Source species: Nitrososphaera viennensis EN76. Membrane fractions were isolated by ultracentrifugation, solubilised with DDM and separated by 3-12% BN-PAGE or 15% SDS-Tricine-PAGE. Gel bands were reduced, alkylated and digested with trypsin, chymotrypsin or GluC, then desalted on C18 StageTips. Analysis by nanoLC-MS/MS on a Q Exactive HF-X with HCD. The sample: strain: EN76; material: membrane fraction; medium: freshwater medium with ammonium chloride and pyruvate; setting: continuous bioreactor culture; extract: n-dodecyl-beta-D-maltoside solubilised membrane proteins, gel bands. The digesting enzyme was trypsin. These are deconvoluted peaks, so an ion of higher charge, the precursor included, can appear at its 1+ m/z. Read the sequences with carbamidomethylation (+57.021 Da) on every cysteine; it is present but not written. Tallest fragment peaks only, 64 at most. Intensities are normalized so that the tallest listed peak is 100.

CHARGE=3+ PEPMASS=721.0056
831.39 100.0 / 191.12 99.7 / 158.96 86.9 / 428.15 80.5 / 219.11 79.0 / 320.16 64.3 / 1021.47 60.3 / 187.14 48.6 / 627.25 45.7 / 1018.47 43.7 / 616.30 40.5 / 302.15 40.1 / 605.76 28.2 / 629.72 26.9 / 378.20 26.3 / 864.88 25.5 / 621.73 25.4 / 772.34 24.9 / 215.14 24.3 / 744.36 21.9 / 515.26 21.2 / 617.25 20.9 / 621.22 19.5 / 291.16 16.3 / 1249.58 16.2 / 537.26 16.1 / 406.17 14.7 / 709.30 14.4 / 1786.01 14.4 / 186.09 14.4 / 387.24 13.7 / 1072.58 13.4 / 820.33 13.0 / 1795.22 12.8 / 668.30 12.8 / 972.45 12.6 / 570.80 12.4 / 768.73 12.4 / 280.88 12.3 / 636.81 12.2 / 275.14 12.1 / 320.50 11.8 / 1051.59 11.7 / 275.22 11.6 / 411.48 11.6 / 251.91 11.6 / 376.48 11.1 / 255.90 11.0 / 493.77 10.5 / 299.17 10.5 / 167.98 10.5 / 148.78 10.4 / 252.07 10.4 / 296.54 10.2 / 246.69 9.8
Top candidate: AFTLGQFM[Oxidation]DIW[Trp->Kynurenin]SQTHSGSK
Posterior probability: 0.90
Competing matches: -
PTMs: oxidation on M8 and oxidation to kynurenine on W11 | Formula: C95H141N25O31S | Calculated mass: 2159.9946 Da | Share of listed intensity explained: 52% | From protein: Uncharacterized protein (NVIE_013950, A0A060HK17) | Organism: Nitrososphaera viennensis | Neutral mass: 2159.995 Da | Order not shown by the fragments: A1-F2, G5-Q6, F7-M8, D9-I10, G17-K19
Marked peaks: 186.09 -> internal GQ; 187.14 -> internal TL-28; 191.12 -> a2; 215.14 -> internal TL; 219.11 -> b2; 291.16 -> y3; 299.17 -> internal LGQ; 302.15 -> b3-18; 320.16 -> b3; 378.20 -> y4; 406.17 -> internal W[Trp->Kynurenin]SQ; 515.26 -> y5; 616.30 -> y6; 744.36 -> y7; 772.34 -> y13^2; 831.39 -> y8; 864.88 -> y15^2; 1021.47 -> y9; 1249.58 -> y11